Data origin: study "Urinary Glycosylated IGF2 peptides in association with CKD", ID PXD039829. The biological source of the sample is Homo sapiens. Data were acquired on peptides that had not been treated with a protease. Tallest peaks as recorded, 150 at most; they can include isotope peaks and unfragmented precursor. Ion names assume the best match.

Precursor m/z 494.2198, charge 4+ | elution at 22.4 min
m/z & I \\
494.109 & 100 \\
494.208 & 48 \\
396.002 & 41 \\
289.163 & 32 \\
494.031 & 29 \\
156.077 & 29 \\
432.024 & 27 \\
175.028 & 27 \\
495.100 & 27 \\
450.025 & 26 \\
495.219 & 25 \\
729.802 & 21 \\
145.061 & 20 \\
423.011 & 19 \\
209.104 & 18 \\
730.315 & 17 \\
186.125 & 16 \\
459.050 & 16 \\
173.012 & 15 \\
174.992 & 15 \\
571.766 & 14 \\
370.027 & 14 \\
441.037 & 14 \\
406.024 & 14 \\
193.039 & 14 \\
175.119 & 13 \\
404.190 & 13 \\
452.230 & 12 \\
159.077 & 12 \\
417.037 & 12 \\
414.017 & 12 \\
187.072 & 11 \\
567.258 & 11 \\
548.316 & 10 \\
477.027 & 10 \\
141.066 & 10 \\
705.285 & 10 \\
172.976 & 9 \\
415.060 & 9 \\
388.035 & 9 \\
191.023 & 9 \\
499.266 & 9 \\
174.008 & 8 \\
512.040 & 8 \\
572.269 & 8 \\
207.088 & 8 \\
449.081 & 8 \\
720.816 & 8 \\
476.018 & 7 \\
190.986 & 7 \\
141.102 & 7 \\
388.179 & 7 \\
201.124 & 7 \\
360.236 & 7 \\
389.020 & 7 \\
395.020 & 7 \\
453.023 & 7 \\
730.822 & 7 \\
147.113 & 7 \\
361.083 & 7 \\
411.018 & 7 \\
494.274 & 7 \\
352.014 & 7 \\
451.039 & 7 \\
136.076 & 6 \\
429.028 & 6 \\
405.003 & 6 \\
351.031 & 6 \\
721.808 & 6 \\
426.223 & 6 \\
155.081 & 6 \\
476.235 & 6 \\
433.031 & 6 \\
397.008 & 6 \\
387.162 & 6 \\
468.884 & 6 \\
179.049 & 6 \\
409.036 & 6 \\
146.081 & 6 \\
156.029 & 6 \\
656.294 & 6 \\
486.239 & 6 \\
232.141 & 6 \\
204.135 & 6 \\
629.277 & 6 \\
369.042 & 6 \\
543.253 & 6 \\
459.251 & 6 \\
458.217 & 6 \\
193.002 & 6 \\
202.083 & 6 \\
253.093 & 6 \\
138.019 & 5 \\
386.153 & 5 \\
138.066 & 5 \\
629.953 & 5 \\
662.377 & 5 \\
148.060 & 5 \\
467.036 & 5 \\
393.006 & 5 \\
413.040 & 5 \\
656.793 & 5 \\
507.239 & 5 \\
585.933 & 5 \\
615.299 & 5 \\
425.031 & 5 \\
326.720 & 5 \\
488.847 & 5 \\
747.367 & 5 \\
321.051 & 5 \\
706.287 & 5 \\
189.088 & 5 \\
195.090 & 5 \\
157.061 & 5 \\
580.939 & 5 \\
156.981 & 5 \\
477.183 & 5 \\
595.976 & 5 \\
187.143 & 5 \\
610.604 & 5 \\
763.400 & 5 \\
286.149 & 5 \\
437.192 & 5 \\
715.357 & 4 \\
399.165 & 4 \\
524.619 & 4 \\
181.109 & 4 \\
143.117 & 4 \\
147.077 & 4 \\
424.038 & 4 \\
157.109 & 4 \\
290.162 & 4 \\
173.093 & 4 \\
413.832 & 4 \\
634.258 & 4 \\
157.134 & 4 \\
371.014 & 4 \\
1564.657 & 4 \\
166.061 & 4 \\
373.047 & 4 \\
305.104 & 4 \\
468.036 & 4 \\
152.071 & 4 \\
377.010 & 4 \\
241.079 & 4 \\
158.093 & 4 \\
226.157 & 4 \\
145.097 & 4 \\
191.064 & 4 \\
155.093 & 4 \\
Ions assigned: 148.06 is y_1 | 747.37 is y_6 | 486.24 is y_8²⁺ | 543.25 is y_10²⁺ | 571.77 is y_11²⁺ | 629.28 is y_12²⁺ | 729.80 is y_15²⁺ | 610.60 is y_19³⁺ | 145.06 is b_2 | 202.08 is b_3 | 720.82 is y_15-H2O²⁺ | 572.27 is y_11²⁺ isotope
Best candidate: SGGEGKGGSDGGGSHRKEGEE
Conf.: high, 90%
Modifications: none
Intensity explained: 8%
Cleavages seen: 9 of 20
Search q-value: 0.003
Taxon: Homo sapiens
Measured neutral mass: 1972.850 Da
Residues the ladder does not order: S1-G2, E4-K6, G7-S9, S14-H15, R16-E20